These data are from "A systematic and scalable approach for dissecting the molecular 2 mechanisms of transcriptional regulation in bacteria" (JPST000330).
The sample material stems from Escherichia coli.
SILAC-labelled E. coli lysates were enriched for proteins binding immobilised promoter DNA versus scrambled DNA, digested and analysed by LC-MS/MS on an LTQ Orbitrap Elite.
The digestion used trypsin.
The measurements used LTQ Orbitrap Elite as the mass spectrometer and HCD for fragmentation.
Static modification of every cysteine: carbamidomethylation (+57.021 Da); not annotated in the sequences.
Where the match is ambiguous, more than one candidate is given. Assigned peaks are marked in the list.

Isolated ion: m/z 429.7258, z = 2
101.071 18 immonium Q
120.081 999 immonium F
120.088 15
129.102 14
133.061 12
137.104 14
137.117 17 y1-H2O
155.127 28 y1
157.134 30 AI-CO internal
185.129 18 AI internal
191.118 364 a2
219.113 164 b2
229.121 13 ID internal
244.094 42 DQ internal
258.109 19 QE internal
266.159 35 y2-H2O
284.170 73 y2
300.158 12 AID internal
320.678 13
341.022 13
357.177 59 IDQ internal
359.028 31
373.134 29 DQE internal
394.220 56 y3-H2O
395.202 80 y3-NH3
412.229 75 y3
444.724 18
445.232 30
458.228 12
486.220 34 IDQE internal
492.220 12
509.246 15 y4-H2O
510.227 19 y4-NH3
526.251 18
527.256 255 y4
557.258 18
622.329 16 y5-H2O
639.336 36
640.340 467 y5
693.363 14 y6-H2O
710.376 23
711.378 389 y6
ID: FAIDQEK(+8.01)
ID confidence: 99%
Modified residues: a heavy SILAC label on K7
Elemental formula: C32[13C]6H59N7[15N]2O13
Monoisotopic mass: 857.4374 Da
Precursor error: -0.4 ppm
Bonds covered: 6 of 6
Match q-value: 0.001
Source protein: Transaldolase B (talB, P0A871)
Protein positions: 302-308
Taxon: Escherichia coli
Order not fixed by the main ion series: none